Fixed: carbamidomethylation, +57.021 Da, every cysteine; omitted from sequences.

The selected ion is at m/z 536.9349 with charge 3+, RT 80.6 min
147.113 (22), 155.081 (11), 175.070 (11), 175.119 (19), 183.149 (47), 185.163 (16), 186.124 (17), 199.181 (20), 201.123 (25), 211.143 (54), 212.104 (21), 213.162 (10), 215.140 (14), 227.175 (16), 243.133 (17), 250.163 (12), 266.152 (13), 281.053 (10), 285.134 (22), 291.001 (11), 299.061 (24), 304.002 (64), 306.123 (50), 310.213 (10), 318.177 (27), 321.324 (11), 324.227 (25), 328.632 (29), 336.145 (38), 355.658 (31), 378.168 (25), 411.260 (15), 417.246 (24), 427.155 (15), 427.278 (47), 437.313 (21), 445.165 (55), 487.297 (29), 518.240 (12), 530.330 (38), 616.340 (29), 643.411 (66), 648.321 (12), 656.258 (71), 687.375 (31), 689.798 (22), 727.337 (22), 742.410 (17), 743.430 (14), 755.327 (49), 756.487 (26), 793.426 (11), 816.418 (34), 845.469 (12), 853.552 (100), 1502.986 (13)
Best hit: SSMSVTSLEAELQAR - fairly confident, 90%
Molecular formula: C65H113N19O26S; Intensity explained: 10%; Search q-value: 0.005; Source protein: Sideroflexin-1 (SFXN1, Q5E9M8); Residues: 291-305; Precursor neutral mass: 1607.783 Da
Assignments:
| m/z | ion |
|---|---|
| 816.418 | y7 |
| 687.375 | y6 |
| 616.340 | y5 |
| 487.297 | y4 |
| 175.119 | y1 |
| 175.070 | b2 |

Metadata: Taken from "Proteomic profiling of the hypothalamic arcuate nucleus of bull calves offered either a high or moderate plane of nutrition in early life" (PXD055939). The sample derives from Bos taurus. Recorded for this sample: material: hypothalamic arcuate nucleus. Digestion of the proteins employed trypsin. Spectra were acquired by HCD fragmentation; the instrument was Q Exactive HF.